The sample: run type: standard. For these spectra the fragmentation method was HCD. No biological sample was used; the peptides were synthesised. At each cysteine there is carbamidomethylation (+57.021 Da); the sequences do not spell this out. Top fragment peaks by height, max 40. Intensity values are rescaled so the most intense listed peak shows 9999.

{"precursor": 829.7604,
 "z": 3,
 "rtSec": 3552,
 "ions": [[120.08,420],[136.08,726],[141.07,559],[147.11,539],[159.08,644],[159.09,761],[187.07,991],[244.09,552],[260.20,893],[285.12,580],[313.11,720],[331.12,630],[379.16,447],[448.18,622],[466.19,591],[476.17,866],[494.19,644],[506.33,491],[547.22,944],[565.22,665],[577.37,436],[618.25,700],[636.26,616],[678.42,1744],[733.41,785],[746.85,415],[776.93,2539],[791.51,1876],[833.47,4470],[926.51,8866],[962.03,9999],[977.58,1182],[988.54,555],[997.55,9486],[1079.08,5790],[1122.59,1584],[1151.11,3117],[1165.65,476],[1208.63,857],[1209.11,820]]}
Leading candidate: ADGSYAAWLSRGSSTWLTAFVLK
Probability correct: 99%
Mods: none | Elemental formula: C115H171N29O33 | Error: -0.0 ppm | Neutral mass: 2486.259 Da | Stretches of unproven order: R11-T15, F20-V21
Matched peaks: 147.11 = y1 +K, 260.20 = y2 +L, 506.33 = y4 +FV, 577.37 = y5 +A, 678.42 = y6 +T, 791.51 = y7 +L, 977.58 = y8 +W, 733.41 = y13++, 776.93 = y14++ +S, 833.47 = y15++ +L, 926.51 = y16++ +W, 962.03 = y17++ +A, 997.55 = y18++ +A, 1079.08 = y19++ +Y, 1122.59 = y20++ +S, 1151.11 = y21++ +G, 1208.63 = y22++ +D, 187.07 = b2 +AD, 244.09 = b3 +G, 331.12 = b4 +S, 494.19 = b5 +Y, 565.22 = b6 +A, 636.26 = b7 +A, 988.54 = y18-H2O++, 313.11 = b4-H2O, 476.17 = b5-H2O, 547.22 = b6-H2O, 618.25 = b7-H2O, 746.85 = b15-H2O++, 159.08 = a2, 466.19 = a5, 379.16 = int. GSYA, 120.08 = immonium F, 136.08 = immonium Y, 159.09 = immonium W